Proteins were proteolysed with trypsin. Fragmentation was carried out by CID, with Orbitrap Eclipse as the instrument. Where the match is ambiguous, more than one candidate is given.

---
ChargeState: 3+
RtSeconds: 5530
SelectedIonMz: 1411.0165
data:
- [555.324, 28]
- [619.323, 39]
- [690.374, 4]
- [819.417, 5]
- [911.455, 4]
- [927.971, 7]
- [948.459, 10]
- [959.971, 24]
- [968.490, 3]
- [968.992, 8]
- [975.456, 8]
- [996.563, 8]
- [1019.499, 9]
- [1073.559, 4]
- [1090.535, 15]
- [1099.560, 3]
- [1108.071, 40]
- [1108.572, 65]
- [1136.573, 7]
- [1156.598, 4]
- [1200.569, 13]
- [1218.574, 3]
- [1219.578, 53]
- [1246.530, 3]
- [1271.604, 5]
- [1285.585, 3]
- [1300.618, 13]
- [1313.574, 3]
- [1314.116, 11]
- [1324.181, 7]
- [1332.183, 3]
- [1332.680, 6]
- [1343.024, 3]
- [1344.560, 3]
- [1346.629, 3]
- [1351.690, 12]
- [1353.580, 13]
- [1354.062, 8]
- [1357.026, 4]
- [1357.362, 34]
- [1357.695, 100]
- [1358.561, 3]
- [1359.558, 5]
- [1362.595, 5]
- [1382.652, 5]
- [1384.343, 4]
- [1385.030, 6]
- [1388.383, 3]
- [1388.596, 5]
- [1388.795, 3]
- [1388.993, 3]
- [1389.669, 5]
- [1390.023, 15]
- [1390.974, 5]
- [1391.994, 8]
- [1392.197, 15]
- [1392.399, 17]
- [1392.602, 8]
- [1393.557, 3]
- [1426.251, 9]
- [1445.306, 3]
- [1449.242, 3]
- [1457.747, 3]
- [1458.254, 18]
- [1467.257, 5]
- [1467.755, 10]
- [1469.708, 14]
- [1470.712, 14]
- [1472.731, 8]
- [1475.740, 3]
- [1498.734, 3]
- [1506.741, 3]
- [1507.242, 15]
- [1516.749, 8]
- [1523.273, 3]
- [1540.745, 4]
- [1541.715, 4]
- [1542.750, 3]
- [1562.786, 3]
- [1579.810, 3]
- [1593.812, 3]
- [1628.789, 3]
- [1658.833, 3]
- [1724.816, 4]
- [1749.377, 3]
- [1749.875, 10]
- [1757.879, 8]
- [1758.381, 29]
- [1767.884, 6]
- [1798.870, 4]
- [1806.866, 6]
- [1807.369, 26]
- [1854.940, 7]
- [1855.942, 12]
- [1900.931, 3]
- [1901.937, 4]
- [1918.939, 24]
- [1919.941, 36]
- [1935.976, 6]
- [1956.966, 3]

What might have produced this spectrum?
(tmtpro)-QQEEEAAEPRPPTPAPLS(ph)PPPSAPTAPQPSGDPLM(ox)SR
Estimated confidence: 99%

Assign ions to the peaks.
{"y5-CH4SO": 555.324, "y5": 619.323, "b3": 690.374, "b4": 819.417, "y9-CH4SO": 911.455, "y19-CH4SO++": 927.971, "b5": 948.459, "y19++": 959.971, "b15++": 968.490, "b15++ M+1": 968.992, "y9": 975.456, "b6": 1019.499, "b17++": 1073.559, "b7": 1090.535, "y22-H3PO4++": 1099.560, "b18-H3PO4++": 1108.071, "b18-H3PO4++ M+1": 1108.572, "y11-CH4SO": 1136.573, "b19-H3PO4++": 1156.598, "y11": 1200.569, "b8": 1219.578, "y12": 1271.604, "b23-H3PO4++": 1332.680, "y29-H3PO4++": 1457.747, "b26-H3PO4++": 1467.257, "b26-H3PO4++ M+1": 1467.755, "y14": 1469.708, "y14 M+1": 1470.712, "b10": 1472.731, "y29++": 1506.741, "b26-H2O++": 1507.242, "y15": 1540.745, "b28-H3PO4++": 1579.810, "b28++": 1628.789, "y17": 1724.816, "b13-H2O": 1749.875, "b32-H3PO4++": 1757.879, "b32-H3PO4++ M+1": 1758.381, "b13": 1767.884, "b32++": 1806.866, "y19-CH4SO": 1854.940, "y19-CH4SO M+1": 1855.942, "y19-H2O": 1900.931, "y19-H2O M+1": 1901.937, "y19": 1918.939, "y19 M+1": 1919.941, "b15": 1935.976}

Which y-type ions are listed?
y5, y9, y11, y12, y14, y15, y17, y19 and y29.

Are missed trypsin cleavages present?
None.

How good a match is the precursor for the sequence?
The mass error is +0.3 ppm, as the calculated m/z is 1411.0161.